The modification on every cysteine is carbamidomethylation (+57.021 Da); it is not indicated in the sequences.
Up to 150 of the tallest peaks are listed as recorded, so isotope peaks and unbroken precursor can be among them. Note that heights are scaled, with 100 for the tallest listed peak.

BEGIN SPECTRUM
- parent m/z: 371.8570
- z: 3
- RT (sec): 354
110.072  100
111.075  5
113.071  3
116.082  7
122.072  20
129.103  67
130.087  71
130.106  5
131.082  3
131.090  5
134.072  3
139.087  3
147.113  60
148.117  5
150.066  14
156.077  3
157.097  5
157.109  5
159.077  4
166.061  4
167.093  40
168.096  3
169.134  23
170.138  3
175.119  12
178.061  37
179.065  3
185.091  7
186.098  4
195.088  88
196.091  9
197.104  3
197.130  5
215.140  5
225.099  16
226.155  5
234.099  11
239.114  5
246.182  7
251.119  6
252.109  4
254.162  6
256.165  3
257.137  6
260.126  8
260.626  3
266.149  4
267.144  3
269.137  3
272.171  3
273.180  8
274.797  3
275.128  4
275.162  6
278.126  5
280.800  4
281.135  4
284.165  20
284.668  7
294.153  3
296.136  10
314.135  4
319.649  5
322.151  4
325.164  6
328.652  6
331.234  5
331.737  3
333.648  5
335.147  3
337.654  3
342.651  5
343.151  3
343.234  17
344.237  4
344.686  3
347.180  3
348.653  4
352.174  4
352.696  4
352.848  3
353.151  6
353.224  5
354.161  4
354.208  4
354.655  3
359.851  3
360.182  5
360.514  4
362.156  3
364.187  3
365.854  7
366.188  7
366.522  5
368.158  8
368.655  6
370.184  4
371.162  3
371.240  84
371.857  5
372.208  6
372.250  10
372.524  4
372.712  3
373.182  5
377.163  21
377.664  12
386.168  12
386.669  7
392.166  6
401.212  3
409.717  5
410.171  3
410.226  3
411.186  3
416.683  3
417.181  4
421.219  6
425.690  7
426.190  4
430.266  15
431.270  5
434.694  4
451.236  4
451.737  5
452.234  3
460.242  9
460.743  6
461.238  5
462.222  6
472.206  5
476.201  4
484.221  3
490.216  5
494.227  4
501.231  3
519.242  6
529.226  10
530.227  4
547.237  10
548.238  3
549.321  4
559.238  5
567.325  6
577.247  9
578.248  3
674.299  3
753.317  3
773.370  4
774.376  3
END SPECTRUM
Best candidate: GHTGGHHSPVK - near certain
Elemental formula: C47H72N18O14
Error: +1.5 ppm
Explained intensity: 62%
Bonds covered: 9 of 10
Protein match: Selenocysteine lyase (SCLY, Q96I15)
Protein positions: 122-132
Neutral mass: 1112.549 Da
Residues the ladder does not order: none
Explained peaks: imm. H = 110.072; imm. H iso1 = 111.075; y_1-H2O = 129.103; y_1-NH3 = 130.087; y_1-H2O iso1 = 130.106; internal TG-CO = 131.082; y_1-NH3 iso1 = 131.090; y_1 = 147.113; y_1 iso1 = 148.117; internal SP-CO = 157.097; internal TG = 159.077; a_2 = 167.093; a_2 iso1 = 168.096; internal PV-CO = 169.134; internal PV-CO iso1 = 170.138; internal SP = 185.091; b_2 = 195.088; b_2 iso1 = 196.091; internal HS-CO = 197.104; internal PV = 197.130; internal HS = 225.099; internal HT = 239.114; y_2 = 246.182; internal GGH = 252.109; y_5-H2O^2+ = 275.162; b_3-H2O = 278.126; y_5^2+ = 284.165; y_5^2+ iso1 = 284.668; b_3 = 296.136; internal HSP = 322.151; b_7-H2O^2+ = 333.648; b_4-H2O = 335.147; b_7^2+ = 342.651; b_7^2+ iso1 = 343.151; y_3 = 343.234; y_3 iso1 = 344.237; y_6^2+ = 352.696; y_10^3+ = 352.848; internal HHS = 362.156; prec-H2O^3+ = 365.854; prec-H2O^3+ iso1 = 366.188; prec-H2O^3+ iso2 = 366.522; prec^3+ = 371.857; b_8-H2O^2+ = 377.163; b_8-H2O^2+ iso1 = 377.664; b_8^2+ = 386.168; b_8^2+ iso1 = 386.669; b_5-H2O = 392.166; y_8^2+ = 409.717; internal HSPV = 421.219; b_9-H2O^2+ = 425.690; b_9-H2O^2+ iso1 = 426.190; y_4 = 430.266; y_4 iso1 = 431.270; b_9^2+ = 434.694; y_9-H2O^2+ = 451.236; y_9-H2O^2+ iso1 = 451.737; y_9^2+ = 460.242; y_9^2+ iso1 = 460.743; a_6 = 519.242; b_6-H2O = 529.226; b_6-H2O iso1 = 530.227; b_6 = 547.237; b_6 iso1 = 548.238; y_5 = 567.325; b_8-H2O = 753.317

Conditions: Species: Homo sapiens. Experimental condition: method: Q Exactive, LC-MS/MS. Proteolytic enzyme: trypsin. Method used for fragmentation: HCD.